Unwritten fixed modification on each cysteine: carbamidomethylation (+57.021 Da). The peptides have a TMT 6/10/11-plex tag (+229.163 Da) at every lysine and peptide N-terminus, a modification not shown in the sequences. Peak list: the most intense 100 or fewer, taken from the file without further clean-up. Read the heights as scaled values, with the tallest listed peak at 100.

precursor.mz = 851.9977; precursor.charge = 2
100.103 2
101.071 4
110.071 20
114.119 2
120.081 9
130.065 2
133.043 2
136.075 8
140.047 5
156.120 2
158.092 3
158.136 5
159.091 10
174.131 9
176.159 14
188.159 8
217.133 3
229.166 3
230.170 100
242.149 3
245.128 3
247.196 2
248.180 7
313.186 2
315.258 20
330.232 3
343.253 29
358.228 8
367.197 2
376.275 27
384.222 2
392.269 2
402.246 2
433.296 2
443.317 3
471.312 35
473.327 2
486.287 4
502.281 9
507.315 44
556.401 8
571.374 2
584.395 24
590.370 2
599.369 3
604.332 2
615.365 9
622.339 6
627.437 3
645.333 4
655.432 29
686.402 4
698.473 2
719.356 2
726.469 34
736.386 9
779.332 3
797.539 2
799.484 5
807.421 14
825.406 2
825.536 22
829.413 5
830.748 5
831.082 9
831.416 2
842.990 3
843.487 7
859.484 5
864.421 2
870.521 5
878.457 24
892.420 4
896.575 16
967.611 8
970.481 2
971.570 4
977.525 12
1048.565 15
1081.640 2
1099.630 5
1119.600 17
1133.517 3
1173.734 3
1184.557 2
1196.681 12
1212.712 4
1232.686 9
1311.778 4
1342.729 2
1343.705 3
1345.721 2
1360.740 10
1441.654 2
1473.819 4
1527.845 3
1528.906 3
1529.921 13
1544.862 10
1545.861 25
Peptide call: IQLAAVAANDMK
Confidence: 99%
Modified residues: only the fixed ones
Calculated monoisotopic mass: 1701.9853 Da
Explained intensity: 64%
Cleavages seen: 11 of 11
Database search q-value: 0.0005
Protein match: Ubiquitinyl hydrolase 1 (NEMVEDRAFT_v1g163339, A7RVY4)
Protein positions: 2312-2323
Organism: Nematostella vectensis
Order taken from the database: none
What each peak is: Imm-Q = 101.071 | cleaved tag = 230.170 | QL internal = 242.149 | QLA internal = 313.186 | a1 = 315.258 | b1 = 343.253 | y1 = 376.275 | QLAA internal = 384.222 | a2 = 443.317 | b2 = 471.312 | y2 = 507.315 | a3 = 556.401 | b3 = 584.395 | y3-18 = 604.332 | y3 = 622.339 | a4 = 627.437 | b4 = 655.432 | a5 = 698.473 | y4-17 = 719.356 | b5 = 726.469 | y4 = 736.386 | a6 = 797.539 | y5 = 807.421 | b6 = 825.536 | p-18^2+ = 842.990 | p-17^2+ = 843.487 | y6 = 878.457 | b7 = 896.575 | b8 = 967.611 | y7 = 977.525 | y8 = 1048.565 | y9 = 1119.600 | b10 = 1196.681 | y10 = 1232.686 | y11-18 = 1342.729 | y11-17 = 1343.705 | y11 = 1360.740

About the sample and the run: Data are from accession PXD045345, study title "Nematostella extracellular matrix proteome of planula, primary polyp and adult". Sampled organism(s): Nematostella vectensis. The sample: material: decellularized mesoglea (extracellular matrix). Digestion protease: trypsin. MS used: Q Exactive.